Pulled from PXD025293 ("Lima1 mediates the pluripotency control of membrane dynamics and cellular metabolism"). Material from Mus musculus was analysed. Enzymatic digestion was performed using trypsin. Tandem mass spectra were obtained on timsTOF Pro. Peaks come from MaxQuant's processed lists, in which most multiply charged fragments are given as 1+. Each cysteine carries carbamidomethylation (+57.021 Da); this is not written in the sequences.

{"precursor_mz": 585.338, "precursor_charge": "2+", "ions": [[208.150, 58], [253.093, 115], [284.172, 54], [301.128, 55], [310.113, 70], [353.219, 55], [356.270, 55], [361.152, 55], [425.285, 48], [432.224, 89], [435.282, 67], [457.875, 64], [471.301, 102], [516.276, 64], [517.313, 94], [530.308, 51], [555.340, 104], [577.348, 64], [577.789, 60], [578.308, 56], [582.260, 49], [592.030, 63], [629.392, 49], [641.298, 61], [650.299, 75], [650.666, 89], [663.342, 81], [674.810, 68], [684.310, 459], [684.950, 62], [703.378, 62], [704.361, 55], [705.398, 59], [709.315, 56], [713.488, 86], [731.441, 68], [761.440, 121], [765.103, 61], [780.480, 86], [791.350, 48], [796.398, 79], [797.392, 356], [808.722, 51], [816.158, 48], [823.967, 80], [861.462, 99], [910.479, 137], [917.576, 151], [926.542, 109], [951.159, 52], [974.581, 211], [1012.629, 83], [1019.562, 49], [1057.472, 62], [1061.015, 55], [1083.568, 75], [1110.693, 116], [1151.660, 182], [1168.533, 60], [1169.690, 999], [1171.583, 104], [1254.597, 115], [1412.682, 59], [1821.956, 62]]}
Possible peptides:
* DHGFAGVILIK: near certain
Matched intensity: 21%
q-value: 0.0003
Organism: Mus musculus
Neutral mass: 1168.661 Da
Termini: one end was not made by the enzyme
Assigned peaks: y7 (713.488) | y9 (917.576) | b2 (253.093) | b3 (310.113) | b7 (684.310) | b8 (797.392) | b9 (910.479)